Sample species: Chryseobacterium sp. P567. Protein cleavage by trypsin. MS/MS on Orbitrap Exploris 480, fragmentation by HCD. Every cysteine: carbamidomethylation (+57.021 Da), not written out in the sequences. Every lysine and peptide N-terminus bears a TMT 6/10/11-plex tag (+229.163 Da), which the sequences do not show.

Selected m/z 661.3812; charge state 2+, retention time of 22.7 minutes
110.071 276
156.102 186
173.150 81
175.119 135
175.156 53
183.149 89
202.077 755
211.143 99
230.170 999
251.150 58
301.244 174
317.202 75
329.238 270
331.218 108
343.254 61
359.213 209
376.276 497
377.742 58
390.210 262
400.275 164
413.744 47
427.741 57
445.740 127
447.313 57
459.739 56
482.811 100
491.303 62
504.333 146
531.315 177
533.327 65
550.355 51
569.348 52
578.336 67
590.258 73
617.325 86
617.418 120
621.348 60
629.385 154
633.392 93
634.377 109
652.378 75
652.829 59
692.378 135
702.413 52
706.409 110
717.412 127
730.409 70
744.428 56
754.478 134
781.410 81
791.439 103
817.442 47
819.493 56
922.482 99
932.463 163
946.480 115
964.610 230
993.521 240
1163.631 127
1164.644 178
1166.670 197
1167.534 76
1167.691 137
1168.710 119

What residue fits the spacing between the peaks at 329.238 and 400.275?
Taking the difference yields 71.037, in agreement with alanine (A), residue mass 71.037.

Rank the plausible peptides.
VAMVNSDK - 0.99

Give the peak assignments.
| m/z | ion |
|---|---|
| 230.170 | tag ion |
| 301.244 | a1 |
| 329.238 | b1 |
| 376.276 | y1 |
| 400.275 | b2 |
| 491.303 | y2 |
| 531.315 | b3 |
| 578.336 | y3 |
| 652.378 | parent-H2O^2 |
| 692.378 | y4 |
| 744.428 | b5 |
| 791.439 | y5 |
| 922.482 | y6 |
| 946.480 | b7 |
| 993.521 | y7 |

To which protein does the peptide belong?
Isocitrate dehydrogenase [NADP] (EG352_06005, A0AAD1DVL9, Chryseobacterium indologenes), residues 328 to 335 (shared; other genes: 5).